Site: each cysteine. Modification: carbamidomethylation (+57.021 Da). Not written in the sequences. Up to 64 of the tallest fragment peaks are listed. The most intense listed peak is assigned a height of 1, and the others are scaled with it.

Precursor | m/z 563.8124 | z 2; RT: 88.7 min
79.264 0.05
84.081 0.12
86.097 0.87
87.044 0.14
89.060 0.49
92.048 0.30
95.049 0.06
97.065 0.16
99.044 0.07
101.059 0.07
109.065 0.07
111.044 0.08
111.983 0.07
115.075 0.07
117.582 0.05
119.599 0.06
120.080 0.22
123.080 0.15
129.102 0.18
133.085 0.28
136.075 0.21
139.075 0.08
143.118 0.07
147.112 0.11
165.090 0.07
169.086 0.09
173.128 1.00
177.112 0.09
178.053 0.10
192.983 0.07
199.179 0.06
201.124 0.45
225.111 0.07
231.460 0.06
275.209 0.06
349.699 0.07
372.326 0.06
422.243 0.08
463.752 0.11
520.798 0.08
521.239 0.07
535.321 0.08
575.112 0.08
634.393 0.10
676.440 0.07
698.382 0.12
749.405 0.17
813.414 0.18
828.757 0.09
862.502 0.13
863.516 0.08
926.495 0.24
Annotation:
y1 +K	147.112
y2 +K	275.209
y3 +M[Oxidation]	422.243
y4 +L	535.321
y5 +Y	698.382
y5(2+)	349.699
y6 +D	813.414
y7 +L	926.495
y7(2+)	463.752
b2 +SL	201.124
y1-18	129.102
y5-64	634.393
y7-64	862.502
a2	173.128
immonium K-17	84.081
immonium L/I	86.097
immonium Y	136.075
Putative IDs:
1. SLLDYLM[Oxidation]KK | 99%
Chemical formula: C51H87N11O15S; Calculated mass: 1125.6104 Da; Mass error: -0.1 ppm; Matched intensity: 52%; Observed mass: 1125.610 Da; Order not fixed by the main ion series: S1-L2

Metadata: Digestion was done with trypsin. The instrument in this experiment was Q Exactive; ions were fragmented by HCD.